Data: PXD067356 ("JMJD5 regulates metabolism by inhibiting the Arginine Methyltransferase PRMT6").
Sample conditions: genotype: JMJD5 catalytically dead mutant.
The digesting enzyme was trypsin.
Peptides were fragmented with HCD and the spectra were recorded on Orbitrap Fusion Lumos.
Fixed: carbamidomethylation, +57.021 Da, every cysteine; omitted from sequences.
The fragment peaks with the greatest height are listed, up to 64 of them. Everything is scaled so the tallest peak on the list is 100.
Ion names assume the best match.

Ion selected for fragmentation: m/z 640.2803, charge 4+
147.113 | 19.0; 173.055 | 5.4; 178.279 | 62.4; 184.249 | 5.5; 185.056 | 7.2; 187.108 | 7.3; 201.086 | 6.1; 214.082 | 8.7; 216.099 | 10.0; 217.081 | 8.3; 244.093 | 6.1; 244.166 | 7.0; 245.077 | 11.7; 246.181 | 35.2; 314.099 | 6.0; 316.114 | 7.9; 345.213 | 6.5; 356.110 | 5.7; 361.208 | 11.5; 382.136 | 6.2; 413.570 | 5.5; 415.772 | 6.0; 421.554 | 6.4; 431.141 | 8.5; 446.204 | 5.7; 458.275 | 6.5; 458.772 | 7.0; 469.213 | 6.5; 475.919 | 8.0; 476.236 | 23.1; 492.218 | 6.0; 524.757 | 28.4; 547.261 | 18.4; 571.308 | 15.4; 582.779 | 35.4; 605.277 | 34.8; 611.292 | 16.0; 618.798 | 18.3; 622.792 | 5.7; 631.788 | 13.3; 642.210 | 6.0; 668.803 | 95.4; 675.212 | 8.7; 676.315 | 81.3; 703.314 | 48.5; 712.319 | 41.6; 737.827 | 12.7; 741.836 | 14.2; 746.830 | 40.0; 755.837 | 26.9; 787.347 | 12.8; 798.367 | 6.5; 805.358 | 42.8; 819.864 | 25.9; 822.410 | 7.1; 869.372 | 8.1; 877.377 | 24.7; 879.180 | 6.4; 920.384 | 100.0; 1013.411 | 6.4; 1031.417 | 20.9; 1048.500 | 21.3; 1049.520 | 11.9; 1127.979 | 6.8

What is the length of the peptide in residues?
The peptide is 23 residues long.

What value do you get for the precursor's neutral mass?
In daltons, 2557.092, from (m/z − 1.00728) × 4.

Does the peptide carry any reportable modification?
None to report.

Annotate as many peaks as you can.
147.11: y1
173.06: internal GD
201.09: internal EA
216.10: internal SQ
217.08: internal DE-CO
244.09: internal NE
245.08: internal DE
246.18: y2
316.11: internal DEA
361.21: y3
431.14: internal AEDD
446.20: b12+++
476.24: y4
547.26: b9++
582.78: b10++
605.28: y5
611.29: b11++
668.80: b12++
676.32: y6
703.31: b13-H2O++
712.32: b13++
746.83: b14-H2O++
755.84: b14++
787.35: y7-H2O
805.36: y7
819.86: b15++
877.38: b16++
920.38: y8
1031.42: y9-NH3

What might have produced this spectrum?
HREREAANEAGDSSQDEAEDDVK (99%)